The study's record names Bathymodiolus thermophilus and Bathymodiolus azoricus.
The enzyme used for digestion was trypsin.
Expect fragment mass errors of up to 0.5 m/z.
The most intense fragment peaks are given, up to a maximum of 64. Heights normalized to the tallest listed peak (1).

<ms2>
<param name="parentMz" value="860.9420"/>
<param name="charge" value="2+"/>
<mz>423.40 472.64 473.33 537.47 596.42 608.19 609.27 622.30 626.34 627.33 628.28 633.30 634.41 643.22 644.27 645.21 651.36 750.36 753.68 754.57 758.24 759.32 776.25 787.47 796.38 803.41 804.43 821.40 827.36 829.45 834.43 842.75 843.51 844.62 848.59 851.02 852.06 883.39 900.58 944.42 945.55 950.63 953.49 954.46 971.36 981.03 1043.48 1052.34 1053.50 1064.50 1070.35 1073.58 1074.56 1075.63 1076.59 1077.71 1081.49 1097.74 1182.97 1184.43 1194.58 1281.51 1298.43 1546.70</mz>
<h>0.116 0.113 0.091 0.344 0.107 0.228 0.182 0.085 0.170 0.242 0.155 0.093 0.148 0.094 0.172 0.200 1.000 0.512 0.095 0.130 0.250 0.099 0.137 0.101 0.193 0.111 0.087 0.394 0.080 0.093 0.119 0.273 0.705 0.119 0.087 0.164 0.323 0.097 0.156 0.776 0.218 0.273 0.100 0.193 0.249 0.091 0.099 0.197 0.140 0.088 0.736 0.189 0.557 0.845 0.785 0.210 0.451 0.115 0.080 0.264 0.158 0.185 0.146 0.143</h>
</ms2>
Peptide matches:
- VLNLSIMEAVNNM[Oxidation]TR | 99%
PTMs: oxidation on M13
Chemical formula: C71H125N21O24S2
Monoisotopic mass: 1719.8648 Da
Mass error: +2.7 ppm
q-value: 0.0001
Ion assignments: 651.36 y_5, 1070.35 b_10, 750.36 y_6, 1081.49 y_9, 821.40 y_7, 537.47 y_4, 852.06 p-H2O++, 950.63 y_8, 971.36 b_9, 954.46 b_9-NH3, 1281.51 y_11, 1194.58 y_10, 900.58 b_8, 1546.70 b_14, 423.40 y_3 or b_4-NH3, 803.41 y_7-H2O, 953.49 b_9-H2O, 883.39 b_8-NH3, 633.30 y_5-H2O, 1064.50 y_9-NH3, 622.30 b_6-H2O